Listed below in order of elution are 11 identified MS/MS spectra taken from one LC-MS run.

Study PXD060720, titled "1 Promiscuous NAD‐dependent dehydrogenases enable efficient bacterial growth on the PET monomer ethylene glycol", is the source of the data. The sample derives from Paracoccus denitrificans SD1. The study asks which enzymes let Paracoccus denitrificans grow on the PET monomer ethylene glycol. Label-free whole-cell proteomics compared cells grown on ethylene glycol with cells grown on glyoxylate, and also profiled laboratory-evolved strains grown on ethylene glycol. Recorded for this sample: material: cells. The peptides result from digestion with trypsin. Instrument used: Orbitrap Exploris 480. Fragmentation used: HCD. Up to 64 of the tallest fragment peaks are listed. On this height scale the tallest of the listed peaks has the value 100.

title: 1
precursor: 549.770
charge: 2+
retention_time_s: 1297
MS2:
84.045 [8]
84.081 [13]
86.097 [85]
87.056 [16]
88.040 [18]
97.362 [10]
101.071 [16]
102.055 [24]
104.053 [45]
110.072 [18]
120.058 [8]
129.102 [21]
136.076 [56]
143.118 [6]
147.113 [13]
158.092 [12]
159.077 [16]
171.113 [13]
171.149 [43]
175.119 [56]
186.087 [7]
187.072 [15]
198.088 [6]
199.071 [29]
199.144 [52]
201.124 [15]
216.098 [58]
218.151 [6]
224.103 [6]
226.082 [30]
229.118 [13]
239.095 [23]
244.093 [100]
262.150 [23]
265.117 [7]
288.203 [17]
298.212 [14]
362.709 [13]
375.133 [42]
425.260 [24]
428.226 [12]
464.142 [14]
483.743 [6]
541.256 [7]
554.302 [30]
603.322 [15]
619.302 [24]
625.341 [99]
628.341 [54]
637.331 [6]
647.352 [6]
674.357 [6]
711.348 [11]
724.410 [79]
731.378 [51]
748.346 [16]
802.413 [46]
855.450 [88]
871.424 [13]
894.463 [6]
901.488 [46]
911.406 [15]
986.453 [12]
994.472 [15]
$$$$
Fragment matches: immonium E-H2O at 84.045, immonium L/I at 86.097, a1 at 87.056, immonium E at 102.055, immonium M at 104.053, immonium H at 110.072, internal VA-CO at 143.118, y1-NH3 at 158.092, internal VA at 171.113, y1 at 175.119, a2 at 216.098, b2-H2O at 226.082, b2 at 244.093, y2 at 288.203, y6 2+ at 362.709, b3 at 375.133, y3 at 425.260, y7 2+ at 428.226, y8-H2O 2+ at 483.743, prec-NH3 2+ at 541.256, y4 at 554.302, y5 at 625.341, y6 at 724.410, y7 at 855.450
Peptide matches:
#1 NEMVAEHLR	0.99
Formula: C45H75N15O15S | Calculated monoisotopic mass: 1097.5288 Da | Matched intensity: 53%
Apparently also in the isolation window: VVVAGATGNVGR [z=2] - b2 at 199.144, b3 at 298.212, y6 at 603.322, y7 at 674.357, y8 at 731.378, y9 at 802.413, y10 at 901.488

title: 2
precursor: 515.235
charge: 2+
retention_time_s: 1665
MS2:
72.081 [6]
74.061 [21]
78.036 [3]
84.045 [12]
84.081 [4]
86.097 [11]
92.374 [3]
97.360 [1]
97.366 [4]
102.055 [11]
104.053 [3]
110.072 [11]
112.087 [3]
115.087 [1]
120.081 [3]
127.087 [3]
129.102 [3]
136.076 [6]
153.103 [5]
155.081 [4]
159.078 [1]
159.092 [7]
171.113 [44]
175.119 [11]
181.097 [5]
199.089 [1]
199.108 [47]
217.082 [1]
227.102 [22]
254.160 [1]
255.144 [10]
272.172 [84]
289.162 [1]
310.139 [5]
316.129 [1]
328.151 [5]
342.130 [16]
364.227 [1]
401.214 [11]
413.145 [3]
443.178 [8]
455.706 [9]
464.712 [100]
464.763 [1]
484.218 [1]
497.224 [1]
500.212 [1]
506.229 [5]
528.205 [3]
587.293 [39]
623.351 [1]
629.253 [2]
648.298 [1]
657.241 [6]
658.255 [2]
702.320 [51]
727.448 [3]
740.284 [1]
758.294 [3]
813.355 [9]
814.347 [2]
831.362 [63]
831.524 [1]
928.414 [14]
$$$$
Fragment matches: a1 at 74.061, immonium E-H2O at 84.045, immonium E at 102.055, immonium R-NH3 at 112.087, immonium W at 159.092, a2 at 171.113, y1 at 175.119, b2-H2O at 181.097, b2 at 199.108, internal PE at 227.102, y2-H2O at 254.160, y2-NH3 at 255.144, y2 at 272.172, b3-H2O at 310.139, internal WE at 316.129, b3 at 328.151, internal PED at 342.130, y3 at 401.214, b4 at 443.178, y7-H2O 2+ at 455.706, y7 2+ at 464.712, prec-H2O 2+ at 506.229, internal PEDW at 528.205, y4 at 587.293, b5 at 629.253, y5 at 702.320, b6-H2O at 740.284, b6 at 758.294, y6-H2O at 813.355, y6 at 831.362, y7 at 928.414
Peptide matches:
#1 TPEDWEPR	0.99
Formula: C45H64N12O16 | Calculated monoisotopic mass: 1028.4563 Da | Matched intensity: 86%

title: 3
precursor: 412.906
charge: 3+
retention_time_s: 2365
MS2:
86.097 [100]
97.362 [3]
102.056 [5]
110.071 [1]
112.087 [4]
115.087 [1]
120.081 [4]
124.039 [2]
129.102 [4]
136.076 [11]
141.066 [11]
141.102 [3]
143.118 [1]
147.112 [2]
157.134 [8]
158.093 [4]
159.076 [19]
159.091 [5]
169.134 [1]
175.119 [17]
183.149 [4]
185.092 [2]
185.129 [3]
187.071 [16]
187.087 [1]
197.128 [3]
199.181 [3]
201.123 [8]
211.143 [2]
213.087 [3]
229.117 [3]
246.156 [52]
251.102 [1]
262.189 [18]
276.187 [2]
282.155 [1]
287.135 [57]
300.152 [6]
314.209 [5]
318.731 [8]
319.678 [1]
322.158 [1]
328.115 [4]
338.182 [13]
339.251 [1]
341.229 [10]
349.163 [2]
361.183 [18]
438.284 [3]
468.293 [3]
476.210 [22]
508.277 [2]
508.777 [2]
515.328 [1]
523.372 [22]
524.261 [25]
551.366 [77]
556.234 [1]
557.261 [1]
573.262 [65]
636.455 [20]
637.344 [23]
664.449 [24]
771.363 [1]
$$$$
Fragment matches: immonium L/I at 86.097, immonium R-NH3 at 112.087, a2 at 157.134, y1-NH3 at 158.093, internal DA-CO at 159.076, y1 at 175.119, internal PL-CO at 183.149, internal PD-CO at 185.092, b2 at 185.129, internal DA at 187.071, internal PL at 211.143, internal PD at 213.087, y2 at 246.156, b5 2+ at 276.187, y5 2+ at 287.135, internal PDD at 328.115, b3 at 341.229, y3 at 361.183, b4 at 438.284, y4 at 476.210, a5 at 523.372, b5 at 551.366, y5-NH3 at 556.234, y5 at 573.262, a6 at 636.455, b6 at 664.449
Peptide matches:
#1 AIRPLLPDDAR	0.99
Formula: C54H93N17O16 | Calculated monoisotopic mass: 1235.6986 Da | Matched intensity: 75%

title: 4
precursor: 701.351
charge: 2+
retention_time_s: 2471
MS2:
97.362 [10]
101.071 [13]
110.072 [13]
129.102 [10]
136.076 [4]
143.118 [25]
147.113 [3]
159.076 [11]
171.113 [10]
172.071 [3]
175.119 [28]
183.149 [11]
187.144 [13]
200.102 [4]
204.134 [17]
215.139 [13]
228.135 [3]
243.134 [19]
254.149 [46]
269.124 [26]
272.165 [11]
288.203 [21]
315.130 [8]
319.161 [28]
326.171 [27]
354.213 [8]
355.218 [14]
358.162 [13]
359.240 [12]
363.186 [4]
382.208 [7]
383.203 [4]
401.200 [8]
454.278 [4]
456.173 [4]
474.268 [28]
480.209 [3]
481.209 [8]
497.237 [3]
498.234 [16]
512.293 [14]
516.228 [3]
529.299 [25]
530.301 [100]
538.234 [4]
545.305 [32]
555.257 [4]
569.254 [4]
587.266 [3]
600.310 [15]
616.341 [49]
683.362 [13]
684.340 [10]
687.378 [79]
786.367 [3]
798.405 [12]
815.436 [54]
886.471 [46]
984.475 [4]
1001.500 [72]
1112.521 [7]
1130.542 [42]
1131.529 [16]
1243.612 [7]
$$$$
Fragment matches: immonium Q at 101.071, b2 at 159.076, y1 at 175.119, internal TL-CO at 187.144, internal AQ at 200.102, internal TL at 215.139, internal LE at 243.134, b3-H2O at 254.149, y2 at 288.203, internal DAQ at 315.130, internal LED at 358.162, b4 at 401.200, y4 at 474.268, b5 at 516.228, y5 at 545.305, b6-H2O at 569.254, b6 at 587.266, y6 at 616.341, y7 at 687.378, b8 at 786.367, y8-NH3 at 798.405, y8 at 815.436, y9 at 886.471, y10-NH3 at 984.475, y10 at 1001.500, y11 at 1130.542
Peptide matches:
#1 GTLEDAQAAAGEIR	0.99
Formula: C57H96N18O23 | Calculated monoisotopic mass: 1400.6896 Da | Matched intensity: 56%

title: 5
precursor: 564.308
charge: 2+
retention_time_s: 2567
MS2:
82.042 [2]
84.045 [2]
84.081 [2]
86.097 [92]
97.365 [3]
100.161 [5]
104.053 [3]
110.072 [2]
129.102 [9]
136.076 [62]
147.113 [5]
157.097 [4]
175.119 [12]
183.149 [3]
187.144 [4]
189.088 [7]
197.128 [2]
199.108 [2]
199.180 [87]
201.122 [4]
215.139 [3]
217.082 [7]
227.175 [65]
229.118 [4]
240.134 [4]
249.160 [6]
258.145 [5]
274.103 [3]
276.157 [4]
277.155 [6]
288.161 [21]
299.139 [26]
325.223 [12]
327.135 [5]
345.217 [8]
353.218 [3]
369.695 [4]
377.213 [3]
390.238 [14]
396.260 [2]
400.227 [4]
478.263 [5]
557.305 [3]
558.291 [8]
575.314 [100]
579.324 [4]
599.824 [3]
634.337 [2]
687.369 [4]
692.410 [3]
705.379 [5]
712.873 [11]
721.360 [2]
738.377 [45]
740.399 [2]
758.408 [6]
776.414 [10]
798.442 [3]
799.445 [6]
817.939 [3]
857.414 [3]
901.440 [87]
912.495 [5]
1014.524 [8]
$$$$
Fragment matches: immonium L/I at 86.097, immonium Y at 136.076, y1 at 175.119, internal PT at 199.108, a2 at 199.180, b2 at 227.175, internal LY-CO at 249.160, internal LY at 277.155, y5 2+ at 288.161, internal YY-CO at 299.139, internal YY at 327.135, y6 2+ at 369.695, y3 at 377.213, b3 at 390.238, y4 at 478.263, y5-H2O at 557.305, y5-NH3 at 558.291, y5 at 575.314, y6 at 738.377, y7 at 901.440, y8 at 1014.524
Peptide matches:
#1 LLYYPTTTR	0.99
Formula: C53H82N12O15 | Calculated monoisotopic mass: 1126.6023 Da | Matched intensity: 78%

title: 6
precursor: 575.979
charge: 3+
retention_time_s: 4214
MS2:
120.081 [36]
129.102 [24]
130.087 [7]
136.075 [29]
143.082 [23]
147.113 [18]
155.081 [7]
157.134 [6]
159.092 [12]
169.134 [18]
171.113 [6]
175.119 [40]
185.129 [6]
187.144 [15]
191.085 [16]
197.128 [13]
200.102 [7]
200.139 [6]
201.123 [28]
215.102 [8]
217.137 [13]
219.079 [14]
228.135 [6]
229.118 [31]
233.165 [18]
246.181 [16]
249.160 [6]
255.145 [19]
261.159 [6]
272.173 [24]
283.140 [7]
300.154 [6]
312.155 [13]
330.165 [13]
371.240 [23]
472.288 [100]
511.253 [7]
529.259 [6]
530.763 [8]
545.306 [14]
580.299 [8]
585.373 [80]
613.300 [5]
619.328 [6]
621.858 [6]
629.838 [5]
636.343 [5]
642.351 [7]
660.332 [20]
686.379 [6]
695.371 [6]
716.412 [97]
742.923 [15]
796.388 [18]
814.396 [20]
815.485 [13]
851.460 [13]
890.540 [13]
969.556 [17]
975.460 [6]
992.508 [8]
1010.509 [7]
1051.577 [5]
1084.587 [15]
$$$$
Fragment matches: internal GP at 155.081, internal PV-CO at 169.134, y1 at 175.119, internal PV at 197.128, internal AQ at 200.102, a2 at 201.123, y4-NH3 2+ at 228.135, b2 at 229.118, y2-NH3 at 255.145, y2 at 272.173, b3 at 300.154, internal TID-H2O at 312.155, internal TID at 330.165, y3 at 371.240, y4 at 472.288, b5-H2O at 511.253, b5 at 529.259, y5 at 585.373, b6 at 642.351, y6 at 716.412, b8-H2O at 796.388, b8 at 814.396, y7 at 815.485, y9 at 969.556, b10-H2O at 992.508, b10 at 1010.509, y10 at 1084.587
Peptide matches:
#1 VEAQTIDGPVMLTVPR	0.99
Formula: C75H128N20O24S | Calculated monoisotopic mass: 1724.9131 Da | Matched intensity: 60%

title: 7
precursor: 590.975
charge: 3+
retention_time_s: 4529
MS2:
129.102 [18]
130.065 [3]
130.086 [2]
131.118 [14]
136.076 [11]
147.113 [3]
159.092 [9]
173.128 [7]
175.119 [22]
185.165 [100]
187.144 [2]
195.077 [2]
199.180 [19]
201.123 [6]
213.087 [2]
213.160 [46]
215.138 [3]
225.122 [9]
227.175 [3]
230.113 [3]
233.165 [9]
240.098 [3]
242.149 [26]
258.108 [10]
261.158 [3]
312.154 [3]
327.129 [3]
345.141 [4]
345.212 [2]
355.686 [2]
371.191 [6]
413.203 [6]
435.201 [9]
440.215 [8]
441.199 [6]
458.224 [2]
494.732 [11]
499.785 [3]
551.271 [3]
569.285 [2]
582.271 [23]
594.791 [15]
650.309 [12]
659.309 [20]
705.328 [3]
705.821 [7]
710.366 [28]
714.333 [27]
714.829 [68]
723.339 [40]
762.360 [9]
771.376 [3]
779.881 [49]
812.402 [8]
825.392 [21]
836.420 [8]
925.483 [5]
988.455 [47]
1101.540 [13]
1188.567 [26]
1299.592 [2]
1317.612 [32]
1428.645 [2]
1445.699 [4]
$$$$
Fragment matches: immonium Y at 136.076, internal SI-CO at 173.128, y1 at 175.119, a2 at 185.165, internal LI-CO at 199.180, internal SI at 201.123, b2 at 213.160, internal LI at 227.175, internal QE-CO at 230.113, internal QE-H2O at 240.098, internal IQ at 242.149, internal QE at 258.108, internal QES-H2O at 327.129, internal QES at 345.141, y5 2+ at 355.686, internal IQE at 371.191, y6 2+ at 413.203, y3 at 435.201, internal IQES at 458.224, y7 2+ at 494.732, y8 2+ at 551.271, y4 at 582.271, y9 2+ at 594.791, y10-H2O 2+ at 650.309, y10 2+ at 659.309, y5 at 710.366, y11-H2O 2+ at 714.333, y11-NH3 2+ at 714.829, y11 2+ at 723.339, y12-NH3 2+ at 771.376, y12 2+ at 779.881, y6 at 825.392, y13 2+ at 836.420, y7 at 988.455, y8 at 1101.540, y9 at 1188.567, y10-H2O at 1299.592, y10 at 1317.612, y11-NH3 at 1428.645
Peptide matches:
#1 VLIQESIYDKFMER	0.99
Formula: C80H127N19O24S | Calculated monoisotopic mass: 1769.9022 Da | Matched intensity: 84%

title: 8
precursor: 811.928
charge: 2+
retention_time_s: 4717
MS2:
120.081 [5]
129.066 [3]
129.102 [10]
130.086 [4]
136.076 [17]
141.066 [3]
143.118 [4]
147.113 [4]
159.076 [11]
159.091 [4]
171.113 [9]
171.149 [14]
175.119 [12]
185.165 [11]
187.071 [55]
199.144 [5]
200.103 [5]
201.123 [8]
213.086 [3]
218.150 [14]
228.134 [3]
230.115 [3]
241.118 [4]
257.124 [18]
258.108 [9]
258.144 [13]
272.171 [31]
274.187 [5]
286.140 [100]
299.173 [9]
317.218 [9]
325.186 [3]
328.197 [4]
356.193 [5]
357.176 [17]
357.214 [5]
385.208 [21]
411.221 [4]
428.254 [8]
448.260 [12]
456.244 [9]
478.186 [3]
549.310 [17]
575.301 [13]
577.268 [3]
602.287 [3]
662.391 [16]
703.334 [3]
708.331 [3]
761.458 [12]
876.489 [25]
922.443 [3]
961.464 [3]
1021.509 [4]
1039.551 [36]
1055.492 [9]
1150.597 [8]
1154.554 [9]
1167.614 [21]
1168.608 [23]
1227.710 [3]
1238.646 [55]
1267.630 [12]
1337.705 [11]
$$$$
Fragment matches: y1-H2O at 129.102, y1-NH3 at 130.086, immonium Y at 136.076, internal VA-CO at 143.118, y1 at 147.113, a2 at 159.076, internal VA at 171.113, internal VV-CO at 171.149, b2 at 187.071, internal VV at 199.144, internal AQ at 200.103, y2-NH3 at 201.123, y2 at 218.150, a3 at 258.144, b3 at 286.140, internal VAQ at 299.173, y3 at 317.218, a4 at 357.214, b4 at 385.208, a5 at 428.254, y4 at 448.260, b5 at 456.244, y5 at 549.310, y10-H2O 2+ at 575.301, y6 at 662.391, y7 at 761.458, y8 at 876.489, b9 at 961.464, y9 at 1039.551, y10 at 1167.614, y10 isotope at 1168.608, y11 at 1238.646, y12 at 1337.705
Peptide matches:
#1 GEVVAQYDVLTMVAK	0.99
Formula: C72H119N17O23S | Calculated monoisotopic mass: 1621.8385 Da | Matched intensity: 73%

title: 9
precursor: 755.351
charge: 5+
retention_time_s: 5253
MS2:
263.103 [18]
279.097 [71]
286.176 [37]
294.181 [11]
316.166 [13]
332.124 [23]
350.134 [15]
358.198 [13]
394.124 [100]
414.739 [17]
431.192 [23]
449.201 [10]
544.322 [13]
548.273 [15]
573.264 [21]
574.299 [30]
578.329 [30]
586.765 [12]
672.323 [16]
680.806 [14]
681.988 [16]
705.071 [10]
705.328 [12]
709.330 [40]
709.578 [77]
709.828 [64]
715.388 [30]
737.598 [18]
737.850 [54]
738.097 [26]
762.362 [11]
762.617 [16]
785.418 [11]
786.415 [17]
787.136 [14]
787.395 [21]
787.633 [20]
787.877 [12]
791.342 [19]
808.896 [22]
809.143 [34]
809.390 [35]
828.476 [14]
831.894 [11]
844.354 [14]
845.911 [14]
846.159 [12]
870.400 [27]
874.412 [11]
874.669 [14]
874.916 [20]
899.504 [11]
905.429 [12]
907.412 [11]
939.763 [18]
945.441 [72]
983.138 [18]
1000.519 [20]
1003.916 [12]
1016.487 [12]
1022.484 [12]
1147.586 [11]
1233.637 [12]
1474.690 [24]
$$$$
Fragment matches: internal DF at 263.103, b2 at 279.097, internal SVV at 286.176, y2 at 294.181, internal DFS-H2O at 332.124, internal DFS at 350.134, y6 2+ at 358.198, b3 at 394.124, y7 2+ at 414.739, internal DFSV at 449.201, y10 2+ at 574.299, y5 at 578.329, y12-NH3 2+ at 680.806, y18 3+ at 681.988, y6 at 715.388, y13 2+ at 737.850, y7 at 828.476, y15 2+ at 831.894, y23 3+ at 870.400, y16 2+ at 905.429, y25 3+ at 945.441, y26 3+ at 983.138, y9 at 1000.519, y18 2+ at 1022.484, y10 at 1147.586, y13 at 1474.690
Peptide matches:
#1 DYDFSVVLPQHNEGQPHFSTPDDFGDLHGNLFK	0.90
Formula: C171H238N44O54 | Calculated monoisotopic mass: 3771.7230 Da | Matched intensity: 49%

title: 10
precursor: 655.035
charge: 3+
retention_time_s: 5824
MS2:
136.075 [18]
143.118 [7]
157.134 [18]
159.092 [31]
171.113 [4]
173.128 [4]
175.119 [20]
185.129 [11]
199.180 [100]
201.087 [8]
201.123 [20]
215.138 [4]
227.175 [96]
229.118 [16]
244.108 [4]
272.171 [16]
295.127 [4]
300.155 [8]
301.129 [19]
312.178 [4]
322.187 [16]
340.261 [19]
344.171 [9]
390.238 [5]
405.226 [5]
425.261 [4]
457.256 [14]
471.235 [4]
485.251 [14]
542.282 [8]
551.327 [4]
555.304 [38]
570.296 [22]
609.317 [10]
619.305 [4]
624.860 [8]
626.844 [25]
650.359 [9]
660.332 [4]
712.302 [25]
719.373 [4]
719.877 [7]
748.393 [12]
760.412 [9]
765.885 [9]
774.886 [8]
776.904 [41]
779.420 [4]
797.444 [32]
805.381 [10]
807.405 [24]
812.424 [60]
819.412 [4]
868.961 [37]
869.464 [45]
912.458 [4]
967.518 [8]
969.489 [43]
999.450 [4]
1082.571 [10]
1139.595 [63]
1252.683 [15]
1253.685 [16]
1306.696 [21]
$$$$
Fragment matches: internal LG-CO at 143.118, internal LA-CO at 157.134, immonium W at 159.092, internal LG at 171.113, y1 at 175.119, internal LA at 185.129, a2 at 199.180, b2 at 227.175, internal GW at 244.108, y2 at 272.171, internal GGW at 301.129, b3 at 340.261, y9 2+ at 485.251, y4 at 555.304, y11 2+ at 570.296, y12 2+ at 626.844, y13 2+ at 719.877, y14 2+ at 748.393, y15 2+ at 776.904, y7 at 797.444, y16 2+ at 812.424, y17 2+ at 868.961, y17 2+ isotope at 869.464, y8 at 912.458, y9 at 969.489, y10 at 1082.571, y11 at 1139.595, y12 at 1252.683, y12 isotope at 1253.685
Peptide matches:
#1 LLLAGGWLGLGDGGKPWPR	0.99
Formula: C93H143N25O22 | Calculated monoisotopic mass: 1962.0840 Da | Matched intensity: 72%

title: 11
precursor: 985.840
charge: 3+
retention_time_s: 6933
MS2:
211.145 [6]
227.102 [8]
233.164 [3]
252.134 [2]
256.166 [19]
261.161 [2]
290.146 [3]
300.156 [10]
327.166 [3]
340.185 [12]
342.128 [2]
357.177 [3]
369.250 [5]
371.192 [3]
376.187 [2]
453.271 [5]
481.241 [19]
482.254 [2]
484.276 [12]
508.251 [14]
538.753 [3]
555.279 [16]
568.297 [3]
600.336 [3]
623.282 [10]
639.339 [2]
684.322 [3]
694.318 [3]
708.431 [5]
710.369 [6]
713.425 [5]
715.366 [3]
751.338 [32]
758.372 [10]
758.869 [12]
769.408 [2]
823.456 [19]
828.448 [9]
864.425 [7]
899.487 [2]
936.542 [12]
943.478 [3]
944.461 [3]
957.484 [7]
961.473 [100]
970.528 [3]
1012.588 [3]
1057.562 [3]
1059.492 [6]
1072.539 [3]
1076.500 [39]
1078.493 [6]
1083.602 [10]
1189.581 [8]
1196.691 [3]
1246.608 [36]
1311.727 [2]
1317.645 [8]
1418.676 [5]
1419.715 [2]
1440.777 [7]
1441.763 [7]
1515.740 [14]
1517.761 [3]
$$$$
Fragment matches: internal PI at 211.145, internal PE at 227.102, internal LF-CO at 233.164, b3 at 256.166, internal LF at 261.161, y2 at 290.146, internal ALD at 300.156, internal PTAG at 327.166, internal PEI at 340.185, internal DPE at 342.128, internal AGLD at 357.177, b4 at 369.250, internal FLD at 376.187, internal PEIL at 453.271, y9 2+ at 481.241, b5 at 484.276, y4 at 508.251, y10 2+ at 538.753, internal PTAGLD at 555.279, internal PEILF at 600.336, y5 at 623.282, y6 at 694.318, b7 at 710.369, internal PEILFL at 713.425, y7 at 751.338, y15 2+ at 758.372, y15 2+ isotope at 758.869, b8 at 823.456, y8 at 864.425, b9 at 936.542, y9 at 961.473, y10 at 1076.500, b10 at 1083.602, y11 at 1189.581, b11 at 1196.691, y12 at 1246.608, b12 at 1311.727, y13 at 1317.645, y14 at 1418.676, b13 at 1440.777, y15 at 1515.740
Peptide matches:
#1 ALALDPEILFLDEPTAGLDPIGADAFDR	0.99
Formula: C134H207N31O44 | Calculated monoisotopic mass: 2954.4913 Da | Matched intensity: 85%